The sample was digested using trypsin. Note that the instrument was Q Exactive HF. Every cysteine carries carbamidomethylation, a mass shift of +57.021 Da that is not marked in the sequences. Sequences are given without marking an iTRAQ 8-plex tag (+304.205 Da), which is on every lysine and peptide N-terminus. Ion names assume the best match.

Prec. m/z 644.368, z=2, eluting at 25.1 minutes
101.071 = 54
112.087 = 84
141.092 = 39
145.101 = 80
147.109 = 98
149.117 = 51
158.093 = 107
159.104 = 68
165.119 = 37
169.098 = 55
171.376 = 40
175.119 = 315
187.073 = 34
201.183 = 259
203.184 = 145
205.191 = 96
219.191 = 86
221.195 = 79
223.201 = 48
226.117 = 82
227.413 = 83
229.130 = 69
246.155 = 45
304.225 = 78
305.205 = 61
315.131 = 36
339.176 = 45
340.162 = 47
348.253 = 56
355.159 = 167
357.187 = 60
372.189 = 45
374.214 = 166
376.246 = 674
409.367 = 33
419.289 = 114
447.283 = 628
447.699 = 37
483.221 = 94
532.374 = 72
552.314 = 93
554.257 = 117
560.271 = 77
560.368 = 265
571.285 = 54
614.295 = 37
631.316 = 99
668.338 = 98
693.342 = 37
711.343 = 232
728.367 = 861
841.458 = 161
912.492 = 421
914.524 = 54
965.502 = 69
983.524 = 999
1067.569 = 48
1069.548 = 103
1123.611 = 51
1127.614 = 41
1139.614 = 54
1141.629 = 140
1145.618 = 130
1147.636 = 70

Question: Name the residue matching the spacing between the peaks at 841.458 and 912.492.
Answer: A residue mass of 71.037, that of alanine (A), matches the observed gap of 71.034.

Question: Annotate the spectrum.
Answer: 175.119 [y_1 +R]; 246.155 [y_2 +A]; 374.214 [y_3 +Q]; 560.271 [y_5 +GE]; 631.316 [y_6 +A]; 728.367 [y_7 +P]; 841.458 [y_8 +I]; 912.492 [y_9 +A]; 376.246 [b_1 +A]; 447.283 [b_2 +A]; 560.368 [b_3 +I]; 914.524 [b_7]; 158.093 [y_1-NH3]; 229.130 [y_2-NH3]; 357.187 [y_3-NH3]; 614.295 [y_6-NH3]; 711.343 [y_7-NH3]; 348.253 [a_1]; 419.289 [a_2]; 532.374 [a_3]; 169.098 [int(PA)]; 187.073 [int(GE)]; 226.117 [int(PAG)]; 315.131 [int(GEQ)]; 355.159 [int(PAGE)]; 483.221 [int(PAGEQ)]; 554.257 [int(PAGEQA)]; 101.071 [imm. Q]; 112.087 [imm. R-NH3]

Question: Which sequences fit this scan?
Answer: AAIPAGEQAR (confident, 99%)

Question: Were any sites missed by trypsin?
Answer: No missed sites.

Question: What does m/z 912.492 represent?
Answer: That's y_9 at m/z 912.492, in other words the last 9 residues (AIPAGEQAR), charge 1+.

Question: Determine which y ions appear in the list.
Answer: y1, y2, y3, y5, y6, y7, y8 and y9.